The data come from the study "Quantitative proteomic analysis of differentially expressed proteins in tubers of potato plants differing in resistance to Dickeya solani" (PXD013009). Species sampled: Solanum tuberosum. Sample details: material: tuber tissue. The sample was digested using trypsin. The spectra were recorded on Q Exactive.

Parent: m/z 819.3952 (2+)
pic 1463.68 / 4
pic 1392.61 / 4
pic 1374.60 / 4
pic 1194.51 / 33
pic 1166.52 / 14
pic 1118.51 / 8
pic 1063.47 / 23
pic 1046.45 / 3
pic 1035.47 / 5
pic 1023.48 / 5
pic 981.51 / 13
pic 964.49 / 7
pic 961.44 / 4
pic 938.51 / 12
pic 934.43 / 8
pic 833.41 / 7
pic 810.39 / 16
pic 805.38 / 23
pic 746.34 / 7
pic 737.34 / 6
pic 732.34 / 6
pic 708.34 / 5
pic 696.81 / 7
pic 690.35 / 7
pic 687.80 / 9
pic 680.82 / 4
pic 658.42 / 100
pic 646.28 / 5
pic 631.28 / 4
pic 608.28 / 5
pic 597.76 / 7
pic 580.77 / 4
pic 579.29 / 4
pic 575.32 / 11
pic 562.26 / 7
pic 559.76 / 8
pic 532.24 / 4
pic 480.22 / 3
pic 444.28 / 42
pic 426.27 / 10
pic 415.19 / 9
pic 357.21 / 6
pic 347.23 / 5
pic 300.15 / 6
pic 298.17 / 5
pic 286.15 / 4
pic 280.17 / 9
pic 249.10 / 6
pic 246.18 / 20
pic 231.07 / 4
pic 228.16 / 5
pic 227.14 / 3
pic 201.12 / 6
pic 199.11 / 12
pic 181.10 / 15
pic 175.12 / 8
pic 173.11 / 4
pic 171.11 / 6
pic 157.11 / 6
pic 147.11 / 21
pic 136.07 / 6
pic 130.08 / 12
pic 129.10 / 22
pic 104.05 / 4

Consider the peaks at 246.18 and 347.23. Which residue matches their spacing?
The peaks are 101.05 apart, matching threonine (T) with residue mass 101.05.

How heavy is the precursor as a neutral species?
1636.776 Da, which is the difference m/z − 1.00728 multiplied by 2.

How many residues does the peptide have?
Peptide length = 13 residues.

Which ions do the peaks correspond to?
- 147.11: y1 +K
- 246.18: y2 +V
- 347.23: y3 +T
- 444.28: y4 +P
- 575.32: y5 +M
- 833.41: y7 +EE
- 286.15: b2 +RE
- 415.19: b3 +E
- 562.26: b4 +F
- 690.35: b5 +K
- 805.38: b6 +D
- 934.43: b7 +E
- 1063.47: b8 +E
- 532.24: b8 2+
- 1194.51: b9 +M
- 597.76: b9 2+
- 646.28: b10 2+ +P
- 1392.61: b11 +T
- 696.81: b11 2+
- 746.34: b12 2+ +V
- 129.10: y1-H2O
- 426.27: y4-H2O
- 1463.68: y12-H2O
- 732.34: y12-H2O 2+
- 1046.45: b8-NH3
- 1374.60: b11-H2O
- 737.34: b12-H2O 2+
- 1035.47: a8
- 1166.52: a9
- 810.39: prec-H2O 2+
- 280.17: int PTV-H2O
- 298.17: int PTV
- 104.05: immonium M

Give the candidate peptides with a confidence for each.
REEFKDEEMPTVK [near certain]

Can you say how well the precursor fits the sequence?
Expected m/z 819.3956; deviation -0.5 ppm.

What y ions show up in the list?
y1, y2, y3, y4, y5 and y7.

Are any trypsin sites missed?
2 left uncut: after R1 and K5.

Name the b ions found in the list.
b2, b3, b4, b5, b6, b7, b8, b9, b10, b11 and b12.